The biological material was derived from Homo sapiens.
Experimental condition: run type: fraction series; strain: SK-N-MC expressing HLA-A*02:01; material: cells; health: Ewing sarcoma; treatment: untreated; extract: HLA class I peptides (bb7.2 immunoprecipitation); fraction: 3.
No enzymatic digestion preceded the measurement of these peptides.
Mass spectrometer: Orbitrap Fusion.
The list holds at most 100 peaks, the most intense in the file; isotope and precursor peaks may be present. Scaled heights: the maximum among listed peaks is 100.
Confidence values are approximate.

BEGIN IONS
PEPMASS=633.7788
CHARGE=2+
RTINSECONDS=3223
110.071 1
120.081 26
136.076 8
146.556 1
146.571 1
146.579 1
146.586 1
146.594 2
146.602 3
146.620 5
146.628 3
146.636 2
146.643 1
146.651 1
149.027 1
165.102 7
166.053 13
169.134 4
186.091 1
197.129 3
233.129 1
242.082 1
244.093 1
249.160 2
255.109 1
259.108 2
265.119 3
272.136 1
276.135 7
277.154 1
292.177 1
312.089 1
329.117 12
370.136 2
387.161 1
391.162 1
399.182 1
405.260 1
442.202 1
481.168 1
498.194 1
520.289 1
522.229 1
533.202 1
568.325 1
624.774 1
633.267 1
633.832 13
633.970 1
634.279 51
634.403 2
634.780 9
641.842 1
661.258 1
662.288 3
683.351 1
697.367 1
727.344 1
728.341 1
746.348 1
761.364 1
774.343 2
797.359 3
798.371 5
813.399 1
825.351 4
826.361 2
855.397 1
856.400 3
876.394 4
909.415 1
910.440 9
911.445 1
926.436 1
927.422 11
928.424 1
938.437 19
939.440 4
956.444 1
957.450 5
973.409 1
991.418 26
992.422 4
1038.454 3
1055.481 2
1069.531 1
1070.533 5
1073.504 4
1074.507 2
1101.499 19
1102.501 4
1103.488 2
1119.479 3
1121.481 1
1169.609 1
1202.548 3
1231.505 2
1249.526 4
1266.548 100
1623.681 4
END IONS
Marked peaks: y1 +M[+15.9949] (166.053), y2 +Y (329.117), y3 +L (442.202), y5 +RY (761.364), y6 +D (876.394), y7 +D (991.418), y8 +Q (1119.479), b2 +FQ (276.135), b3 +D (391.162), b5 +DR (662.288), b6 +Y (825.351), b7 +L (938.437), b8 +Y (1101.499), y2-CH4SO (265.119), y5-CH4SO (697.367), y7-CH4SO (927.422), y7-H2O (973.409), y8-CH4SO (1055.481), b2-NH3 (259.108), a6 (797.359), a7 (910.440), a8 (1073.504), parent-H2O++ (624.774), parent (1266.548), internal-QD (244.093), internal-YL-CO (249.160), internal-DR (272.136), internal-YL (277.154), internal-DDR (387.161), Imm-F (120.081), Imm-Y (136.076), b6 13C (826.361), a7 13C (911.445), y7-CH4SO 13C (928.424), b7 13C (939.440), y7 13C (992.422), a8 13C (1074.507), b8 13C (1102.501)
Possible identities:
- FQDDRYLYM[+15.9949], probability 0.99
Mods: oxidation on M9 | Chemical formula: C57H79N13O18S | Calculated mass: 1265.5387 Da | Share of listed intensity explained: 63% | Cleavages seen: 8 of 8 | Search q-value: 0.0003 | Observed mass: 1265.543 Da | Stretches of unproven order: none